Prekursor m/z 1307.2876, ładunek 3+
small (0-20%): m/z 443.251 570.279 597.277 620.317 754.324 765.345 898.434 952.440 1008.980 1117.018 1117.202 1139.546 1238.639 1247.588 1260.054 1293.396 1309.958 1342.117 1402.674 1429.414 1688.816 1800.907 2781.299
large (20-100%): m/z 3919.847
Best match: EVHC[Carbamidomethyl]DIPPNVENAVIISEPEEFYVPGSTVTYVC[Carbamidomethyl]R (tentative)
Peak assignments: 597.277 = y(4), 898.434 = y(7) +TVT, 1139.546 = y(10) +PGS, 570.279 = y(10)^2, 1238.639 = y(11) +V, 952.440 = y(16)^2, 1117.018 = y(19)^2 +ISE, 754.324 = b(6), 1800.907 = b(16), 1008.980 = b(18)^2 +SE, 2781.299 = b(24), 1688.816 = y(30)-H2O^2, 3919.847 = prec, 443.251 = internal-IISE, 765.345 = internal-PEEFYV

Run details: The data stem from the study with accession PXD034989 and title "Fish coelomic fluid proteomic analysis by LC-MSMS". Digestion was done with trypsin. Measured on timsTOF Pro.